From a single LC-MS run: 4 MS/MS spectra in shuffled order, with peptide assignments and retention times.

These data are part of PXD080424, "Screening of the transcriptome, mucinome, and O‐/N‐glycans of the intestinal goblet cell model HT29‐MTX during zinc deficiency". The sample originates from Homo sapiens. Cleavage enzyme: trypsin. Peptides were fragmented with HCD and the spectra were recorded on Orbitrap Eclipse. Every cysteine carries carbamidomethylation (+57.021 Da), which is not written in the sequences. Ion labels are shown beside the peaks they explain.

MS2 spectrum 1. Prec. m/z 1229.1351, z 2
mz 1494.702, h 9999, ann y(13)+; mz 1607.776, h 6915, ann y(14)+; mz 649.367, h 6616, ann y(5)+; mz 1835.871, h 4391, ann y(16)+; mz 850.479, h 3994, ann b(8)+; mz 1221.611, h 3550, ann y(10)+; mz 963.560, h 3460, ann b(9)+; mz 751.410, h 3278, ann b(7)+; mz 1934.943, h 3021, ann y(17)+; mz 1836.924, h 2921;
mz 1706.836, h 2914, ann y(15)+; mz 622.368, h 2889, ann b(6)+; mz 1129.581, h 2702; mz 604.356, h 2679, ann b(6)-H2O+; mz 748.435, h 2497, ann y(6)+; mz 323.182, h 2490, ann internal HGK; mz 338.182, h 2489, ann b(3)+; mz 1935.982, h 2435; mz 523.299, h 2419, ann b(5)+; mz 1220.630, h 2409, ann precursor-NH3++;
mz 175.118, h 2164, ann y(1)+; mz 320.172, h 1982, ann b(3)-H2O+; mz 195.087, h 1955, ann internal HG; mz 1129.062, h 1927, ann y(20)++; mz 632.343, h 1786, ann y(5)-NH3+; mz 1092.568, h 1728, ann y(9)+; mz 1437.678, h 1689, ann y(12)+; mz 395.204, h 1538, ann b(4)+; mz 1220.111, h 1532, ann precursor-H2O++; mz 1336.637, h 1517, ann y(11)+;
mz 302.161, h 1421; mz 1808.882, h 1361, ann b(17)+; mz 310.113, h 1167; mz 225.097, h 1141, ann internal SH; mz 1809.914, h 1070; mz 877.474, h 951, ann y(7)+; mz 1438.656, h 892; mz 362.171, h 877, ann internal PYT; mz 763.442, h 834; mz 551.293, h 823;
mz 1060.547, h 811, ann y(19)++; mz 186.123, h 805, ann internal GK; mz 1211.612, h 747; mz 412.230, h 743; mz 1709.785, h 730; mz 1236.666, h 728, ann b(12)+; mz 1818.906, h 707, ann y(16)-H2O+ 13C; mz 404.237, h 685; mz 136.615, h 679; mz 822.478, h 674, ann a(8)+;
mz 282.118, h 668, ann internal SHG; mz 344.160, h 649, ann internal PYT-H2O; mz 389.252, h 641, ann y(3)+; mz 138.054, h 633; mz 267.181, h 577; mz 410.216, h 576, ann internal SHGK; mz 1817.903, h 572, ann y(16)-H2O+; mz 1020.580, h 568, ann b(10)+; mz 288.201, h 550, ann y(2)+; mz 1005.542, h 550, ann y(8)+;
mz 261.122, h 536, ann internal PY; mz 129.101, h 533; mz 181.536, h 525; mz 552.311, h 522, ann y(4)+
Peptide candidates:
- LSHGKVEVIGTDESQEVPYTIR - 99%
Elution time: 52.7 minutes

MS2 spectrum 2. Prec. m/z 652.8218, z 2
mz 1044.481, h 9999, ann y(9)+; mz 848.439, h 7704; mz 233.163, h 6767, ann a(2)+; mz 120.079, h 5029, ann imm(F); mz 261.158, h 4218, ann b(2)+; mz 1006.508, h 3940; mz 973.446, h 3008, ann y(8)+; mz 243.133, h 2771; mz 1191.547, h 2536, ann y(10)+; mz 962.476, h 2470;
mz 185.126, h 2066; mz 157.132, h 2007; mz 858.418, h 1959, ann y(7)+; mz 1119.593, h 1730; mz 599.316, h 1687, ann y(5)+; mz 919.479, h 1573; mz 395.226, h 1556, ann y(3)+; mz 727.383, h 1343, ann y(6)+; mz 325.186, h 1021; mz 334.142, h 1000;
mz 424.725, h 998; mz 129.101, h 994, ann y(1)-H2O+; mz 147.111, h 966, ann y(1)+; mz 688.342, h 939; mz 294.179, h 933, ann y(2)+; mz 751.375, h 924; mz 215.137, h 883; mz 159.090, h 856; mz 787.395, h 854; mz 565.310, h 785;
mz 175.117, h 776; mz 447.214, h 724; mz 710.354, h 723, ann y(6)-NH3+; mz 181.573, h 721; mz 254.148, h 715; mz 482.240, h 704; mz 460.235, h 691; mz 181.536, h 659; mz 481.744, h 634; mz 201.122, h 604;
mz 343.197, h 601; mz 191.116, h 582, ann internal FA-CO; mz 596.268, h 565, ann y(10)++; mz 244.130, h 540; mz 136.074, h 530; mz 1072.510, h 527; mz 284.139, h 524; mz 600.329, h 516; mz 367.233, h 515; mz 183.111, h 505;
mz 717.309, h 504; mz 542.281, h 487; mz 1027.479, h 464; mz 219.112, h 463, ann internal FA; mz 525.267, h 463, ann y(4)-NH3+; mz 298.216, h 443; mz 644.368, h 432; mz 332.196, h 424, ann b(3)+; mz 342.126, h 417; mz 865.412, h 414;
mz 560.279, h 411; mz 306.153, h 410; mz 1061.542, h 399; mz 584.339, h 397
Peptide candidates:
- IFADMQGFTFK - 99%
Elution time: 69.3 minutes

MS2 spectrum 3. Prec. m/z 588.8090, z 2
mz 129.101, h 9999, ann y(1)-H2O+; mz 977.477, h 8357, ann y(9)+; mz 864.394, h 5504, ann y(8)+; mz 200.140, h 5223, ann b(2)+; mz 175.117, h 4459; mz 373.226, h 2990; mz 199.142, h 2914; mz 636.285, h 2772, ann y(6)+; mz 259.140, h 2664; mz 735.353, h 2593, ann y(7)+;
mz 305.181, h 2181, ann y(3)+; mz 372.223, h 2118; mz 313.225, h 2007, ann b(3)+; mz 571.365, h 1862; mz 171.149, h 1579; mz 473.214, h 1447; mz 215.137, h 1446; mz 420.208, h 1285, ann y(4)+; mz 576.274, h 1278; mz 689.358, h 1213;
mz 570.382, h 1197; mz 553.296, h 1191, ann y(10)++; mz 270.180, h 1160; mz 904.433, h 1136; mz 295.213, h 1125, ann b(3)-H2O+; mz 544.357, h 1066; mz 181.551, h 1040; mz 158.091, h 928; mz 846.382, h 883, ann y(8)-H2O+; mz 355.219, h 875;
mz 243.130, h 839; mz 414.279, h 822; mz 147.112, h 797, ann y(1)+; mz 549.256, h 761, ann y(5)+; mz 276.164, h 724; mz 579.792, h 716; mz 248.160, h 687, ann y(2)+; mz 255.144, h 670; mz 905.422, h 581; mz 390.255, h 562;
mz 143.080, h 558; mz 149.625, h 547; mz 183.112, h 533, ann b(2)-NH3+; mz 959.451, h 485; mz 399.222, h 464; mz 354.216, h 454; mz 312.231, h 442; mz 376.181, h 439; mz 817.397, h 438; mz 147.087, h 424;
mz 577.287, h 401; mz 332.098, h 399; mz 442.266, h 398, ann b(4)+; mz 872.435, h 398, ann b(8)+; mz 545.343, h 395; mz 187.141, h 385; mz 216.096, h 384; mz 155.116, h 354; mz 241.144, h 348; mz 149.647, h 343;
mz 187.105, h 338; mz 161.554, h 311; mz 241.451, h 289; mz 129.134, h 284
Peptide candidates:
- AKIEVSEDGTK - 99%
Elution time: 23.3 minutes

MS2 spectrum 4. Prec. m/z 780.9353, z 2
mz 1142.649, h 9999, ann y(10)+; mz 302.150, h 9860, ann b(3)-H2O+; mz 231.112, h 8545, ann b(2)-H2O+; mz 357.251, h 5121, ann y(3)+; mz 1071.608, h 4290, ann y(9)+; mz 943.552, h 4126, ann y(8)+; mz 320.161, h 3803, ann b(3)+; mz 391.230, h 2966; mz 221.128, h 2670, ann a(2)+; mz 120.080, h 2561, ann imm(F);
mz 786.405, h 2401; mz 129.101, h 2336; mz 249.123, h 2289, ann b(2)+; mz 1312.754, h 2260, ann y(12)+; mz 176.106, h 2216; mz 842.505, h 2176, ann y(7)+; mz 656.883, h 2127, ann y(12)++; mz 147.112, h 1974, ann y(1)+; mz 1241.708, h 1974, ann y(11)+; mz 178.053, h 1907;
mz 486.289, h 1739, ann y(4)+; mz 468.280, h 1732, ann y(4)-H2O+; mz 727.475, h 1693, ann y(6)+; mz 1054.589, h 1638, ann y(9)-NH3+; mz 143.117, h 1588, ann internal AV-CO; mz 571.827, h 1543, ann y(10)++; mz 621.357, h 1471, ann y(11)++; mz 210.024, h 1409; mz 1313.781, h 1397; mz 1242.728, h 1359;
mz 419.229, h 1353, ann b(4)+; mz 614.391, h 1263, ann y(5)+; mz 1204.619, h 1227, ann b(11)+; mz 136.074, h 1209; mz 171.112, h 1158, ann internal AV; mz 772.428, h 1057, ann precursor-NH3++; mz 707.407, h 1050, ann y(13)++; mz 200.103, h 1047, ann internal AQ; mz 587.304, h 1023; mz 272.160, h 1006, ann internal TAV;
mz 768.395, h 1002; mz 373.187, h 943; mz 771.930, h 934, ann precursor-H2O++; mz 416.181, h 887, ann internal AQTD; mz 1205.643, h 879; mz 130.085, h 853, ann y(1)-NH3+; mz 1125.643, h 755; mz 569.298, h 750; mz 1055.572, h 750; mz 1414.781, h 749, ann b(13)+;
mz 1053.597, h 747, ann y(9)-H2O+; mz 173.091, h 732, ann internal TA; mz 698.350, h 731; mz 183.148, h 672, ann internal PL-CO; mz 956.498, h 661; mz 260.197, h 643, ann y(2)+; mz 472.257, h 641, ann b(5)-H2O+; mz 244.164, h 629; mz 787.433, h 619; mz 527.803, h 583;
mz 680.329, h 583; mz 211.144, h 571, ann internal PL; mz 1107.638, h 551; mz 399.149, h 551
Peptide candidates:
- FTAVAQTDLKEPLK - 99%
Elution time: 45.7 minutes